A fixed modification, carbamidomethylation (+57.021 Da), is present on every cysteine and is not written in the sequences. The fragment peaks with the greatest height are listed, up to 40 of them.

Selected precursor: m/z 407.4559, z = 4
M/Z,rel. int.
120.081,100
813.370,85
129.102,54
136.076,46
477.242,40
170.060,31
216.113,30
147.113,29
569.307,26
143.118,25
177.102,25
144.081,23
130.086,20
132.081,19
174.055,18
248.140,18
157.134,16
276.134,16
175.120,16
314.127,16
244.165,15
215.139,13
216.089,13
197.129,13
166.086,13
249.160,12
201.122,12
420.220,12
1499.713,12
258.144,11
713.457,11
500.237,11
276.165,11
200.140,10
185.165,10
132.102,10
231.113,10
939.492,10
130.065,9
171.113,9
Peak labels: y1+ +R 175.120, y2+ +T 276.165, y4+ +GS 420.220, y5+ +G 477.242, b3++ +KSD 166.086
Likeliest peptide: KSDIDEIVLVGGSTR with a calcium ion in place of two protons (+37.947 Da) (unlocalised) (40%)

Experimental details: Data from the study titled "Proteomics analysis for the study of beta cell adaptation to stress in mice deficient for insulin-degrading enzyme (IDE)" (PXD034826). Source species: Mus musculus. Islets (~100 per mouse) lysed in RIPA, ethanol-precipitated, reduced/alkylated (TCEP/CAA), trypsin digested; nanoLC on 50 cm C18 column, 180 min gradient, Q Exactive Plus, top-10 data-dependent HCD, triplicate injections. Recorded for this sample: strain: NOD; material: pancreatic islets. Digestion of the proteins employed trypsin. These are deconvoluted peaks, so an ion of higher charge, the precursor included, can appear at its 1+ m/z.